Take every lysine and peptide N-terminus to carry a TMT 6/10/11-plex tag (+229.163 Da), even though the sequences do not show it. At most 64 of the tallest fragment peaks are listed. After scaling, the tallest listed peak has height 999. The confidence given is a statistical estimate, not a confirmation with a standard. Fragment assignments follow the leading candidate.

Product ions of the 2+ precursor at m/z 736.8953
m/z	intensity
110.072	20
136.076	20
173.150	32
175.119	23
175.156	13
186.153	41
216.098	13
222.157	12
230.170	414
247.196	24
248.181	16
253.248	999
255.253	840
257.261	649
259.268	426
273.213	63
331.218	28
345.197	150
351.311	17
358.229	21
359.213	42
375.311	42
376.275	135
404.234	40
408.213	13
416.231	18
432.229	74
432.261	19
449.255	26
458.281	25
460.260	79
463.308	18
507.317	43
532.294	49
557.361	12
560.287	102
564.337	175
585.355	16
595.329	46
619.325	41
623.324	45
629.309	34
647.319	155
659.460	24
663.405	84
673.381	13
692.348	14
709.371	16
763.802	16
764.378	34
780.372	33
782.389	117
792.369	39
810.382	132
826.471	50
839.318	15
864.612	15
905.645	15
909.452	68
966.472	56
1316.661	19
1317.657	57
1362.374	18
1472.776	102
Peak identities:
136.08,imm. Y
230.17,tag ion
345.20,b1
376.28,y1
404.23,a2
432.23,b2
507.32,y2
532.29,a3
560.29,b3
564.34,y3
619.33,a4
629.31,b4-18
647.32,b4
663.41,y4
782.39,a5
792.37,b5-18
810.38,b5
826.47,y5
909.45,b6
966.47,b7
1472.78,prec
Candidate sequences:
- DSQSYVGMK - 99%
Modifications: only the fixed ones | Monoisotopic mass: 1471.7747 Da | Precursor error: +0.9 ppm | Explained intensity: 35% | Backbone bonds with an ion: 8 of 8 | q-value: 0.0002 | Order taken from the database: none

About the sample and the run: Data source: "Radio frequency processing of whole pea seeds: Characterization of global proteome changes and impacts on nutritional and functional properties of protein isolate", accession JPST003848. Sample source (organism): Lathyrus oleraceus subsp. oleraceus. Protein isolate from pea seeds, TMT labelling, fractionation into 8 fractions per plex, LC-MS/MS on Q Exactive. Recorded for this sample: material: seed protein isolate. Protease: trypsin. The peptides were measured on Q Exactive.